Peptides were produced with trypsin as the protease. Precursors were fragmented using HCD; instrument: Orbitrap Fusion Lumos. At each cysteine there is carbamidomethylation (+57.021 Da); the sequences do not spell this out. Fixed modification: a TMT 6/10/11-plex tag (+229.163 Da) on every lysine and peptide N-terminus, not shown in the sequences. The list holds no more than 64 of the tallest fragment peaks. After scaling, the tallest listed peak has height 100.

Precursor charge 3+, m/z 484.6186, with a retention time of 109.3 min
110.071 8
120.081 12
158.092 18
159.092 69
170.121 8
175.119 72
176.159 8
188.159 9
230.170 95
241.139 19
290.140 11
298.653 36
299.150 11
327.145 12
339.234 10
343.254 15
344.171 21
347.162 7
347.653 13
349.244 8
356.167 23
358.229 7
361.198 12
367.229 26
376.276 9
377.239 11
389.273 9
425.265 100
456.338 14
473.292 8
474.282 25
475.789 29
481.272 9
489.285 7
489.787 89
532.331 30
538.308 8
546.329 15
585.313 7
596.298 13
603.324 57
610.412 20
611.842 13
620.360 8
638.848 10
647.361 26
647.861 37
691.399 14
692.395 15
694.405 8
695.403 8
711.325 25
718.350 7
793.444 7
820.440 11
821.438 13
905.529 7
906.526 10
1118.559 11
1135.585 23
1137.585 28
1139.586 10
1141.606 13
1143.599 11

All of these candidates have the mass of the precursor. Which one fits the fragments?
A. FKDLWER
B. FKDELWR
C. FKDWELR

Answer: B

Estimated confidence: 0.99
Fragment ions: 175.119 [y1] | 361.198 [y2] | 474.282 [y3] | 603.324 [y4] | 718.350 [y5] | 538.308 [y6^2+] | 377.239 [b1] | 425.265 [b3^2+] | 489.787 [b4^2+] | 546.329 [b5^2+] | 158.092 [y1-NH3] | 344.171 [y2-NH3] | 585.313 [y4-H2O] | 481.272 [b4-NH3^2+] | 349.244 [a1] | 473.292 [int. KD] | 120.081 [Imm-F] | 159.092 [Imm-W] | 230.170 [intact tag]